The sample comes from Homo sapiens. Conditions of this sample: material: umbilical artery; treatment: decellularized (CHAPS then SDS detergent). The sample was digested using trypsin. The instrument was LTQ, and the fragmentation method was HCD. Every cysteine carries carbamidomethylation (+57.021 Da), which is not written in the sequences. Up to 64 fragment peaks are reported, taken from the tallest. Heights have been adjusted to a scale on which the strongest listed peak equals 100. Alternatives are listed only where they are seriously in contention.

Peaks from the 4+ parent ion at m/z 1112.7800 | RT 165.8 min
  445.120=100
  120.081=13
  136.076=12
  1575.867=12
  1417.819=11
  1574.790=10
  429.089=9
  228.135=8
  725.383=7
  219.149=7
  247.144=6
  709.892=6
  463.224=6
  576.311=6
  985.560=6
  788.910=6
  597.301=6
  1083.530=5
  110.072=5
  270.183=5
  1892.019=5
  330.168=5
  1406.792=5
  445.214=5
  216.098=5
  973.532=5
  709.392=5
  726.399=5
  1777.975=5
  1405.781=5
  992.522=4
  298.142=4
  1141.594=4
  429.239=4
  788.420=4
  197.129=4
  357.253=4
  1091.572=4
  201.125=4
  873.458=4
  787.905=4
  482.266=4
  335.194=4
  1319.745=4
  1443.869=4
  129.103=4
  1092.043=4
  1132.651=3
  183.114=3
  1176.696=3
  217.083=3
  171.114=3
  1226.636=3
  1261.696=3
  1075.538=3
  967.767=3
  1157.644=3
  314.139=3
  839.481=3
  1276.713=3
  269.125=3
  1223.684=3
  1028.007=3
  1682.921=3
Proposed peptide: FVSEIVDTVYEDGDSIQVGLVQYN[+0.9840]SDPTDEFFLKDFSTK [low] or FVSEIVDTVYEDGDSIQVGLVQYNSDPTDEFFLKDFSTK selected as M+1 [very low] or FVSEIVDTVYEDGDSIQVGLVQ[+0.9840]YNSDPTDEFFLKDFSTK [very low] or FVSEIVDTVYEDGDSIQ[+0.9840]VGLVQYNSDPTDEFFLKDFSTK [very low]
What each peak is for the first candidate: 120.081 imm. F | 136.076 imm. Y | 1574.790 y13 | 725.383 y6 | 219.149 a2 | 247.144 b2 | 463.224 b4 | 576.311 b5 | 985.560 y8 | 788.910 y13++ 2nd isotope | 597.301 y5 | 1083.530 y18-NH3++ | 270.183 int. VGL | 330.168 int. SEI | 445.214 b4-H2O | 726.399 y6 isotope | 429.239 int. VSEI | 788.420 y13++ isotope | 873.458 b8-H2O | 787.905 y13++ | 482.266 y4 | 335.194 y3 | 129.103 y1-H2O | 1092.043 y18++ | 1132.651 y9 | 1226.636 y21++ | 1261.696 y10 | 314.139 int. DPT | 1028.007 y17++